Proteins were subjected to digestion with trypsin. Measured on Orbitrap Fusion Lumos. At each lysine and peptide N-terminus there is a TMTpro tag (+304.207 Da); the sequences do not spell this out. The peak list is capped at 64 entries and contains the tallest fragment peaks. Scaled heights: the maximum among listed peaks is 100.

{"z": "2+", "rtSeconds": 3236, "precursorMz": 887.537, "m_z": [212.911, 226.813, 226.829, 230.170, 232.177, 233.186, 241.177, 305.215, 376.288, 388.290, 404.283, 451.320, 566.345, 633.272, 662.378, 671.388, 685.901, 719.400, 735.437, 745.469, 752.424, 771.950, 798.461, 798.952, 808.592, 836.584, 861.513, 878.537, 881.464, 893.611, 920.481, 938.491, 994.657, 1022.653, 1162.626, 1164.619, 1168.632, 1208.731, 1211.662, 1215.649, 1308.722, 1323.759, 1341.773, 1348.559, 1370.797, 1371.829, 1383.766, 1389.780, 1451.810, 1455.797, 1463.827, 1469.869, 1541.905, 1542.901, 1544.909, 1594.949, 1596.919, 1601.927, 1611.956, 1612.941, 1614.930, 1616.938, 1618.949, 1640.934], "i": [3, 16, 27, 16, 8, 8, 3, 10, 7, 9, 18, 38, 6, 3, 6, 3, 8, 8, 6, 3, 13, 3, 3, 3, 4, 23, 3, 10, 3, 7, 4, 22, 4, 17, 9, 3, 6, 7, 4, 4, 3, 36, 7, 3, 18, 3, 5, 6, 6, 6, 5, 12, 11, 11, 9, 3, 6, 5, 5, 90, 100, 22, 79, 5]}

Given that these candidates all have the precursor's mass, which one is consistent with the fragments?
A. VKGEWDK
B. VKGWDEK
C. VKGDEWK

Result: A, VKGEWDK. b and y ions matched: 14 for A, 10 for B and 10 for C.

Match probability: 0.99
Matched peaks: 451.320 (y1); 1323.759 (b6); 836.584 (b2); 938.491 (y5); 404.283 (b1); 1370.797 (y6); 1022.653 (b4); 752.424 (y3); 878.537 (prec-H2O++); 305.215 (cleaved tag); 685.901 (y6++); 1208.731 (b5); 376.288 (a1); 893.611 (b3); 662.378 (b6++); 566.345 (y2); 808.592 (a2); 994.657 (a4); 920.481 (y5-H2O); 881.464 (y4)